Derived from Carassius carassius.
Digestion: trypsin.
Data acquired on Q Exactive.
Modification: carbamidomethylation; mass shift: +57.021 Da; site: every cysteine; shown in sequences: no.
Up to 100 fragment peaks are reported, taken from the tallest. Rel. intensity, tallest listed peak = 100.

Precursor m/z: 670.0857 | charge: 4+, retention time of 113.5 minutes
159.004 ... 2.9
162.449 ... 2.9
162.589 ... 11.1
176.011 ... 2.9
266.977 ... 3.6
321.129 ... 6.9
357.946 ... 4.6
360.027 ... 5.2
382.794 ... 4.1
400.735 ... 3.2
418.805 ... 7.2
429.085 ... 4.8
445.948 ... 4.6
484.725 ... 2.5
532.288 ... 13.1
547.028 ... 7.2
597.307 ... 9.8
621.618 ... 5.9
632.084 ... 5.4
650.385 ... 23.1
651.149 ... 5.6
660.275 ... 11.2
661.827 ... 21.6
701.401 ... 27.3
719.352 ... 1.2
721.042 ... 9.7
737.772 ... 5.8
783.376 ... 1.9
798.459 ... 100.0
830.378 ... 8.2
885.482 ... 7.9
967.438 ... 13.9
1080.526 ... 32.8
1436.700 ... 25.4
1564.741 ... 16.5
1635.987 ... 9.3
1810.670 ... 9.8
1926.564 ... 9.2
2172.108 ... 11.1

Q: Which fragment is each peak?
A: 597.307 is b10++, 660.275 is b5, 661.827 is b11++, 701.401 is y6, 798.459 is y7, 830.378 is b7, 885.482 is y8, 967.438 is b8, 1080.526 is b9, 1436.700 is b12, 1564.741 is b13

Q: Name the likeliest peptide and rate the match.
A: {"DRLCDVAHLLENQNNSPPICLAK": "99%"}

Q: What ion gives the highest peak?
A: The signal at m/z 798.459 is annotated y7: the last 7 residues (PPICLAK), charge 1+.

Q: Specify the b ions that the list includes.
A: b5, b7, b8, b9, b10, b11, b12 and b13.